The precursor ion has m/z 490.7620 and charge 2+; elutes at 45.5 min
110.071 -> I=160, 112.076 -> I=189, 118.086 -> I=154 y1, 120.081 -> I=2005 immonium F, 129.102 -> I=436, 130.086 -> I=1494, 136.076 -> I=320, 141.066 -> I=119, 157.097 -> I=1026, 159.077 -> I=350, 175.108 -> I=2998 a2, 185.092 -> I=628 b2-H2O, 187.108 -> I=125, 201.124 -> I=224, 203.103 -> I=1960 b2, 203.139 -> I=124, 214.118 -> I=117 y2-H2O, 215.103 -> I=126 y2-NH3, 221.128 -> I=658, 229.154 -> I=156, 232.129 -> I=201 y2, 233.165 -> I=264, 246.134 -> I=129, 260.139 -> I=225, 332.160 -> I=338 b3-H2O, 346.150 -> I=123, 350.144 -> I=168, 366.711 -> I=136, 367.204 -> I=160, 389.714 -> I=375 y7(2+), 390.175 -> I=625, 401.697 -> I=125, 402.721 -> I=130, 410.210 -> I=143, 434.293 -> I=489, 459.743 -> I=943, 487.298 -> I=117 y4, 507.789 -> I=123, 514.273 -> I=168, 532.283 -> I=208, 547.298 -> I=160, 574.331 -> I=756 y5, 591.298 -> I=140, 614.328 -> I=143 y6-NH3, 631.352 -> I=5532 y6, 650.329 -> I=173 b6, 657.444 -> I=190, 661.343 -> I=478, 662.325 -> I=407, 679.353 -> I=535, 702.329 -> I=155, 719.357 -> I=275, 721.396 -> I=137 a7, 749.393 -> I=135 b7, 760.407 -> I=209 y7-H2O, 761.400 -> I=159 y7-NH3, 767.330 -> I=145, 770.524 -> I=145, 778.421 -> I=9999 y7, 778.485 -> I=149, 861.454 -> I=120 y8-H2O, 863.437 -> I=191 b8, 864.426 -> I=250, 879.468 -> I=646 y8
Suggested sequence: TTFGSRVNV (confidence 0.99)
Mods: none
Elemental formula: C42H69N13O14
Monoisotopic mass: 979.5087 Da
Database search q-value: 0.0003
Protein: Disco-interacting protein 2 homolog B (DIP2B, Q9P265)
Observed mass: 979.509 Da
Stretches of unproven order: none

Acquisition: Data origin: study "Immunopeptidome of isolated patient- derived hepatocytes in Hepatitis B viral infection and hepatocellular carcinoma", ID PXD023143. The sample was obtained from Homo sapiens. The sample: extract: HLA-I bound peptides (immunoprecipitation). Was there a digestion step? No, the peptides were measured without protease treatment. Mass spectrometer: Orbitrap Fusion Lumos. Fragmentation method: HCD.